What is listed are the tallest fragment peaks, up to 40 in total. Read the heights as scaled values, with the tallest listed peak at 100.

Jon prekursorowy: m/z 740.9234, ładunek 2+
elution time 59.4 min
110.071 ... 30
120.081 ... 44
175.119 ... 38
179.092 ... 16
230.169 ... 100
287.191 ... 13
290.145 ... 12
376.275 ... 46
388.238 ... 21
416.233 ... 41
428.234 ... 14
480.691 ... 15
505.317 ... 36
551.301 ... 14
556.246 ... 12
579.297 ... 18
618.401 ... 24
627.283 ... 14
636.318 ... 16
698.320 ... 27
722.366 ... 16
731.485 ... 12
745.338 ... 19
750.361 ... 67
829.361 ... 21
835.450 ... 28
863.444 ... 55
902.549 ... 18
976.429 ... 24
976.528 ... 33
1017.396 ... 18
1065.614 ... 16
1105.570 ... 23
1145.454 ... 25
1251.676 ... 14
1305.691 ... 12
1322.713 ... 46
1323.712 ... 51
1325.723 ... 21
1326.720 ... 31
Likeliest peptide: [TMT6plex]-GEYGNLIEK[TMT6plex]
How sure: 99%
Molecular formula: C61[13C]8H111N13[15N]2O20 | Share of listed intensity explained: 54% | Protein's organism: Drosophila melanogaster | Precursor neutral mass: 1479.832 Da | Order not fixed by the main ion series: none
Explained peaks: 230.169: cleaved tag | 287.191: b1 | 376.275: y1 | 388.238: a2 | 416.233: b2 | 505.317: y2 | 551.301: a3 | 579.297: b3 | 618.401: y3 | 636.318: b4 | 722.366: a5 | 731.485: y4 | 750.361: b5 | 835.450: a6 | 863.444: b6 | 902.549: y6 | 976.528: b7 | 1065.614: y7 | 1105.570: b8

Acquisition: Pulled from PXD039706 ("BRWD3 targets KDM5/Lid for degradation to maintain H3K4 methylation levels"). Sample: Drosophila melanogaster. Sample details: material: embryos; time: 18-24 h after egg laying; extract: anti-HA immunoprecipitation; mixed conditions: BRWD3-HA IP and Oregon-R control IP, 3 replicates each. The digesting enzyme was trypsin. The mass spectrometer used was Orbitrap Fusion, with HCD as the fragmentation method.